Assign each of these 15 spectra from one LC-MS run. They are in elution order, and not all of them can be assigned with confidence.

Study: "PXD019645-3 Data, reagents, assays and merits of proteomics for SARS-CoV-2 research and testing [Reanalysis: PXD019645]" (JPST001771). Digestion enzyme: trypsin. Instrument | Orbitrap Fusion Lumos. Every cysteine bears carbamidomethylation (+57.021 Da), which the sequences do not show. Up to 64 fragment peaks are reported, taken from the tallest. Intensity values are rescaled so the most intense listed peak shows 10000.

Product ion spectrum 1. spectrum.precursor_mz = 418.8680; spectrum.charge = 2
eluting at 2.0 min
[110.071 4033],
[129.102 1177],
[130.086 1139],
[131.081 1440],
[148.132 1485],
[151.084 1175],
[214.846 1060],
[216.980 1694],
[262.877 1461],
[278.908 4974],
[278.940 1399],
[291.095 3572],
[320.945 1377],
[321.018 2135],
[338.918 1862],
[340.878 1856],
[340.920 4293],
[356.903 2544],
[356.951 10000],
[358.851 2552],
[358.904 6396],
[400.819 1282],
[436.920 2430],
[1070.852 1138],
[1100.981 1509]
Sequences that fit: unassigned

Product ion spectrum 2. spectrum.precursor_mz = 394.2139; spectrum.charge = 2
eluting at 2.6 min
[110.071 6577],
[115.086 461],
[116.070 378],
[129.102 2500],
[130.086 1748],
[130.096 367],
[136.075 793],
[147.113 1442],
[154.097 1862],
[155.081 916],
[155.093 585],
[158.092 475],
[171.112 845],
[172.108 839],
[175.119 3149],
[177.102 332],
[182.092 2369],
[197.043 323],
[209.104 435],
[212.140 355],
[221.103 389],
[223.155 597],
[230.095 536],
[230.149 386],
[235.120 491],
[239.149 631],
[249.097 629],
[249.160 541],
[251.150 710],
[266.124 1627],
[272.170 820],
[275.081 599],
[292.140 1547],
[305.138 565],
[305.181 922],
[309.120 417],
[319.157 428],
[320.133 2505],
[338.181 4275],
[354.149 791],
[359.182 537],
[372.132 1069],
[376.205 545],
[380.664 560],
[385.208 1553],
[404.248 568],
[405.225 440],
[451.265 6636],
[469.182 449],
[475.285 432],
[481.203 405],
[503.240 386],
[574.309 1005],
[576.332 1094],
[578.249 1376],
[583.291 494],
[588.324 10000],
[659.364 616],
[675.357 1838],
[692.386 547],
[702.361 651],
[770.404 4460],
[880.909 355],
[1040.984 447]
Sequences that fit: none found

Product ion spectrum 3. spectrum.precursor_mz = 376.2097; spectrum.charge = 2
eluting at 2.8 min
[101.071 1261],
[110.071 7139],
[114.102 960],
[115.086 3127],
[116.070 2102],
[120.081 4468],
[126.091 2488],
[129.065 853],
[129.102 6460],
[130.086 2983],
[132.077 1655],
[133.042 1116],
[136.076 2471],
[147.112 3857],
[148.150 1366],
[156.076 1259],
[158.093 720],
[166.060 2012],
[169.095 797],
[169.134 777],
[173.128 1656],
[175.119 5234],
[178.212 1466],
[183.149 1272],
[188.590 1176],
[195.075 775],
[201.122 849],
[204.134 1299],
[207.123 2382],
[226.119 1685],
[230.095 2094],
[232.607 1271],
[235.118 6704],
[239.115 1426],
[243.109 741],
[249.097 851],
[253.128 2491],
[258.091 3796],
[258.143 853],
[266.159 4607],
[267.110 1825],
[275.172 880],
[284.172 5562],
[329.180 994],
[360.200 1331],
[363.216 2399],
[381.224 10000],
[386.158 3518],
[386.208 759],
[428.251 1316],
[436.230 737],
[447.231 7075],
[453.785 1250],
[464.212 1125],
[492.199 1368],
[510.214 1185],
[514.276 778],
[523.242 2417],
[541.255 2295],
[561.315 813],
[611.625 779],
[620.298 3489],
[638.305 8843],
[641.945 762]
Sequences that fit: unknown

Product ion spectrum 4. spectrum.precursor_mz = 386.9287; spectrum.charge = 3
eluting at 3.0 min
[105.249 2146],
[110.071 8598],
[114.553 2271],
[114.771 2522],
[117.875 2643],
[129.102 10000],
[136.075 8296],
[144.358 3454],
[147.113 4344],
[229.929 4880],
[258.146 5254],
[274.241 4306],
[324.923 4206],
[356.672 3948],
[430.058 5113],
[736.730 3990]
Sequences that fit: no peptide assigned

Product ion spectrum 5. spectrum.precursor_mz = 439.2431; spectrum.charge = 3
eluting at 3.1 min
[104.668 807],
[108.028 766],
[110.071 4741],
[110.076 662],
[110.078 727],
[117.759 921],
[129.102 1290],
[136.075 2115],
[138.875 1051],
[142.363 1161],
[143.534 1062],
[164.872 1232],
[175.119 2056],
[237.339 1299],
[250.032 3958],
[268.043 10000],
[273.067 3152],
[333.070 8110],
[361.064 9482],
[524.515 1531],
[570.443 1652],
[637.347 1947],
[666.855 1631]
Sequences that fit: unassigned

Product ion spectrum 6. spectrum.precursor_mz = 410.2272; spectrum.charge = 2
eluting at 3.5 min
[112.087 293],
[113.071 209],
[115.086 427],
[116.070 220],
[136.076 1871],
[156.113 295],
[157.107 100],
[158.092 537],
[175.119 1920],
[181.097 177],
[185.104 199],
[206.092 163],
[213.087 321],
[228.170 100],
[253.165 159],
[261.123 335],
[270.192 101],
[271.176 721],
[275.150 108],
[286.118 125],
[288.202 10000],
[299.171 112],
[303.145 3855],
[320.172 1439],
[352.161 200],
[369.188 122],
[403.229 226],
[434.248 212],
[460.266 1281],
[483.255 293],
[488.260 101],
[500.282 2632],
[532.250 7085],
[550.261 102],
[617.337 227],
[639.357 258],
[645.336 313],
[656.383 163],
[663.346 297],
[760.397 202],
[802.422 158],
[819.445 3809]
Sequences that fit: no reliable match

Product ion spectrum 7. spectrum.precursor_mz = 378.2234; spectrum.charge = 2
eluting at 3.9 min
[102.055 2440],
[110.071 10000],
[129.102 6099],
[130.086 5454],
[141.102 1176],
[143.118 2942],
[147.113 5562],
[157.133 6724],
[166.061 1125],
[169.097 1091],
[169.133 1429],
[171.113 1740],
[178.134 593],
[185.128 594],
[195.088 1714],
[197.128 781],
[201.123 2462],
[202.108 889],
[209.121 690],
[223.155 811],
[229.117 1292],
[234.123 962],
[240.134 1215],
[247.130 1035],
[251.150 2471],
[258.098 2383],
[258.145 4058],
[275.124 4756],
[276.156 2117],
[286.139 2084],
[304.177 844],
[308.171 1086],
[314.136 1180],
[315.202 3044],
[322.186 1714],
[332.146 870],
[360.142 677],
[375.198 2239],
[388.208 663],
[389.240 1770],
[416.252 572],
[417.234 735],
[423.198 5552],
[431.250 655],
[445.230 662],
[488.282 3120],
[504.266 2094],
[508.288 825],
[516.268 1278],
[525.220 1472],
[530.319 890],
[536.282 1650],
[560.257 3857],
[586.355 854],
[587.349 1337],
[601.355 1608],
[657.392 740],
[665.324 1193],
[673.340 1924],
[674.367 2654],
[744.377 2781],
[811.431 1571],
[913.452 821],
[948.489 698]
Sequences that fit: {"APVIGGGGK": 0.70}
Explained peaks: 129.102 (y1-H2O+), 147.113 (y1+), 130.086 (y1-NH3+), 488.282 (y6+), 375.198 (y5+), 587.349 (y7+), 141.102 (a2+), 169.097 (b2+)

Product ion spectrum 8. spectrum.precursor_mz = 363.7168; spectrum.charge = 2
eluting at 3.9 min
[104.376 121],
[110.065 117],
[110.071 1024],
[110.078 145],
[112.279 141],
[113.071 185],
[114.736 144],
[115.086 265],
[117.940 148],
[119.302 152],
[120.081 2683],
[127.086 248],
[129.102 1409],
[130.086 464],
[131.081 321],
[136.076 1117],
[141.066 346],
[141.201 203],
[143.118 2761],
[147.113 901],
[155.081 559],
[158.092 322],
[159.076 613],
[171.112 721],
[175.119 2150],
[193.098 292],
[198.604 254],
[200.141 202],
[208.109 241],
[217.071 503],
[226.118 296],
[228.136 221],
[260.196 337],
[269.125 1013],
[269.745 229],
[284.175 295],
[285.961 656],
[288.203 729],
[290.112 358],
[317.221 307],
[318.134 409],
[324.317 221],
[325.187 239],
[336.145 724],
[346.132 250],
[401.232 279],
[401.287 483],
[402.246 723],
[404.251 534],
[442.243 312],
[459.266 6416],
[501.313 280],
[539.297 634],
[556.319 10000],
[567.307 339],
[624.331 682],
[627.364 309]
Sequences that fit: {"VAPGNLR": 0.95}
Explained intensity: 60%
Bonds covered: 5 of 6
Explained peaks: 556.319 (y5+), 459.266 (y4+), 143.118 (a2+), 175.119 (y1+), 269.125 (internal PGN), 288.203 (y2+), 402.246 (y3+), 171.112 (b2+), 539.297 (y5-NH3+), 155.081 (internal PG), 158.092 (y1-NH3+), 442.243 (y4-NH3+), 226.118 (internal APG), 127.086 (internal PG-CO), 325.187 (b4+), 228.136 (internal NL), 200.141 (internal NL-CO)

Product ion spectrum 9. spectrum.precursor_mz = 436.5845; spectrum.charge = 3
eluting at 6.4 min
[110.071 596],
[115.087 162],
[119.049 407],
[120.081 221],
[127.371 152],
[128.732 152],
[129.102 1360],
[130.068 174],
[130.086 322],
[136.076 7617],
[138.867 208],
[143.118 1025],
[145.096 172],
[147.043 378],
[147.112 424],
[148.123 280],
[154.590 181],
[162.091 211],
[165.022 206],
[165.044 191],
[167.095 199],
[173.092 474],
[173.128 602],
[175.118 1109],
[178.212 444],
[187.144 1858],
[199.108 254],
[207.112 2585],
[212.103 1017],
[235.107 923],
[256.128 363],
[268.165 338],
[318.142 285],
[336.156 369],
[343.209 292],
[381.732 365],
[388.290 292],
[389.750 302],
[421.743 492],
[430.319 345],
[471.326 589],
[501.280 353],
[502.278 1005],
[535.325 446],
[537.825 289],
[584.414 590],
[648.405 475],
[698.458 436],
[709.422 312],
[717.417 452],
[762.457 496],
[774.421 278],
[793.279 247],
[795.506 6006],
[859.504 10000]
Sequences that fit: not identified

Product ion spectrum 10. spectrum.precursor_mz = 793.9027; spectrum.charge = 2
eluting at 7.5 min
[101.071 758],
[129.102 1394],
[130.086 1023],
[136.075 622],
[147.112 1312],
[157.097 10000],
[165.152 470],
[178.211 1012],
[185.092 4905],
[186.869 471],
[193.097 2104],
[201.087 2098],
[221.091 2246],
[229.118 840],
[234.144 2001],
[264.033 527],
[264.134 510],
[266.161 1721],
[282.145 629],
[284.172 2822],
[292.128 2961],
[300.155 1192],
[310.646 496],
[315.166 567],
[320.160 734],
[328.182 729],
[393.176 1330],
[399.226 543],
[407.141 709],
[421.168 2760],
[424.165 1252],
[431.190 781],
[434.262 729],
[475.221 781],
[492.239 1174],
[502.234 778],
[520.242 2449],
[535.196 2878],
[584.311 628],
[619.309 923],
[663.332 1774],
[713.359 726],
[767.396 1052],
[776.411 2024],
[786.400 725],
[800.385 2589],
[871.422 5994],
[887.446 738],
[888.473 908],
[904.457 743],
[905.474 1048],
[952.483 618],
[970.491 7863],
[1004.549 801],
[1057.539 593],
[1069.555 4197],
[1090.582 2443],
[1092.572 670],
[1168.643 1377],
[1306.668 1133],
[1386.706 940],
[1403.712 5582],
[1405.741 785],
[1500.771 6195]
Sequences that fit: {"SPPSQSVQLNDSLSK": 0.95}
Explained intensity: 28%
Bonds covered: 9 of 14
Explained peaks: 157.097 (a2+), 185.092 (b2+), 1090.582 (y10+), 776.411 (y7+), 234.144 (y2+), 663.332 (y6+), 129.102 (y1-H2O+), 147.112 (y1+), 130.086 (y1-NH3+), 101.071 (Imm-Q), 904.457 (y8+), 887.446 (y8-NH3+), 434.262 (y4+), 282.145 (b3+), 315.166 (internal QSV), 264.134 (b3-H2O+)

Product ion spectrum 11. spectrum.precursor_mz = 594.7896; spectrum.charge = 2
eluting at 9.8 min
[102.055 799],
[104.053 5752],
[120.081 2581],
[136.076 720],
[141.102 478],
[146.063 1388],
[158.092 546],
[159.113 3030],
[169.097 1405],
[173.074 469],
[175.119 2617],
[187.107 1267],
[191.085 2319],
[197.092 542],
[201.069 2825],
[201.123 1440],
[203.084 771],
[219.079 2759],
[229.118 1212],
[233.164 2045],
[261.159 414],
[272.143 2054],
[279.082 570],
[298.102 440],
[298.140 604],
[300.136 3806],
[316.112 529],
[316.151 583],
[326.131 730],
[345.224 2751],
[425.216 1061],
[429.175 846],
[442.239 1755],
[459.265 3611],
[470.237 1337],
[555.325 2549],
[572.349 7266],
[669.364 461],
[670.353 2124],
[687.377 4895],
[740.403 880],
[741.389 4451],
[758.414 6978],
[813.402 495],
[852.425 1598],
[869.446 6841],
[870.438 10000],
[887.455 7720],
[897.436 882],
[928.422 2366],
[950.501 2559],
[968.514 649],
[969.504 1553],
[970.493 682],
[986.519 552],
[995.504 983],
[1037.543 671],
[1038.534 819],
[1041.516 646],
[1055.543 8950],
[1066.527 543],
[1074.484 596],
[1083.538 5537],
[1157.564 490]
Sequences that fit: no peptide assigned

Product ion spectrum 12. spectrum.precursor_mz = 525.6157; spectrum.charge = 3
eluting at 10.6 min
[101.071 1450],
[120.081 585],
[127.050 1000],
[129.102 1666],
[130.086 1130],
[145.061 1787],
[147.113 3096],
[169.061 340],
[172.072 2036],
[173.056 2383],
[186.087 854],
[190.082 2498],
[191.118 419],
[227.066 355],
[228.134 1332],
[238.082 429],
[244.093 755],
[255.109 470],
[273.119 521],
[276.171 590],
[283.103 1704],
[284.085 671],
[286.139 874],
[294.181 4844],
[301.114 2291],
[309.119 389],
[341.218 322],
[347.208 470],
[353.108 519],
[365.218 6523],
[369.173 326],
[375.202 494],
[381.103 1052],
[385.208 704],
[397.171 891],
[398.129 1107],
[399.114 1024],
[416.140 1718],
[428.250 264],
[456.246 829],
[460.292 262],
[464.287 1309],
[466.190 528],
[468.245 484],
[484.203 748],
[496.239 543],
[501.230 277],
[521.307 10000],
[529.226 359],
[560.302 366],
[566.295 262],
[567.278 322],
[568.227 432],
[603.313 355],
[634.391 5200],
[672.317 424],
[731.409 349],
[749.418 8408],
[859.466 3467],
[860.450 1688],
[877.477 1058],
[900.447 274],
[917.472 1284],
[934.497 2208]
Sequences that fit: not identified

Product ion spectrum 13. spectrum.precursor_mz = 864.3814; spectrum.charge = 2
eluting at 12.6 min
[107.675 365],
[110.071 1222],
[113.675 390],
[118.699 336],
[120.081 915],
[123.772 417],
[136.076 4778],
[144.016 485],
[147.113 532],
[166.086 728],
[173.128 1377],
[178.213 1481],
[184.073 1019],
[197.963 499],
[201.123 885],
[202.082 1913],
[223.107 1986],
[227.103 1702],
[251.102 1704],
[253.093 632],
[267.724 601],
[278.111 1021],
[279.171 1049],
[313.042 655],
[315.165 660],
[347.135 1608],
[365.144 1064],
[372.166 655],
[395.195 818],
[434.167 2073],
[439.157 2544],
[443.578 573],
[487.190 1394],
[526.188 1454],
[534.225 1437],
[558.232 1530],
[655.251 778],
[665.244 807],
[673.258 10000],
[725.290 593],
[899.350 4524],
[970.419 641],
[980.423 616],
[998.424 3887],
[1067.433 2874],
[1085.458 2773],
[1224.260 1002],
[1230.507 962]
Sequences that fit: unidentified

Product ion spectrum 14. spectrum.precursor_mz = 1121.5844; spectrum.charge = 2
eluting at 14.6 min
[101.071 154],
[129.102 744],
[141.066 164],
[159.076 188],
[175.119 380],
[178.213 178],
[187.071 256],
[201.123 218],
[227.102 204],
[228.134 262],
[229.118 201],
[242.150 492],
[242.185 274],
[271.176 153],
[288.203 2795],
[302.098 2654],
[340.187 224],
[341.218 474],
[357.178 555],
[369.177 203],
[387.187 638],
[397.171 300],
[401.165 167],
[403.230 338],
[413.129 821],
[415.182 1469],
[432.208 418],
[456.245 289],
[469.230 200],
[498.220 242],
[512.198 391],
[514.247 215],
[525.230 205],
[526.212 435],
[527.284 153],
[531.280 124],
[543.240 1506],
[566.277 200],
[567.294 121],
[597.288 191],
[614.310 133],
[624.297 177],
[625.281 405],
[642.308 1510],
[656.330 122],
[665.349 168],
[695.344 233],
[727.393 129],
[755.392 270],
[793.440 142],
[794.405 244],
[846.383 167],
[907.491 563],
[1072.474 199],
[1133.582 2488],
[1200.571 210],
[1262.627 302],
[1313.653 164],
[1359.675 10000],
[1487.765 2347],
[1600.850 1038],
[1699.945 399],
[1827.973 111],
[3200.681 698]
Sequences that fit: no reliable match

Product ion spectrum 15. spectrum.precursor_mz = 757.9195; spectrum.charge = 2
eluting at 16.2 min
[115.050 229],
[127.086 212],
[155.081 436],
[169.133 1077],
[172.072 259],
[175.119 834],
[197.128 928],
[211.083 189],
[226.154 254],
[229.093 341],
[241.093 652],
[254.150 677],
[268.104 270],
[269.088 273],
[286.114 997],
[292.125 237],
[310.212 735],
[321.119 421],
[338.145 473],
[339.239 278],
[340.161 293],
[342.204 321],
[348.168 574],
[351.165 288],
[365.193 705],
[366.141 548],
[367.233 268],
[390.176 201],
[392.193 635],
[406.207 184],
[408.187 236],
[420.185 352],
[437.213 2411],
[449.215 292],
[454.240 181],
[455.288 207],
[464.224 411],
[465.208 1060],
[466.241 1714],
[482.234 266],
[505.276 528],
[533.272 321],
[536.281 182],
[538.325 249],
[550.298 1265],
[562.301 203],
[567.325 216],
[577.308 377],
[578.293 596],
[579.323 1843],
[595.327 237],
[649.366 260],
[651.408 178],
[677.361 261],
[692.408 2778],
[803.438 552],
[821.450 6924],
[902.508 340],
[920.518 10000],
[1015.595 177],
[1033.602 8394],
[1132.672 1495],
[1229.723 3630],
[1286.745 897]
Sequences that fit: not identified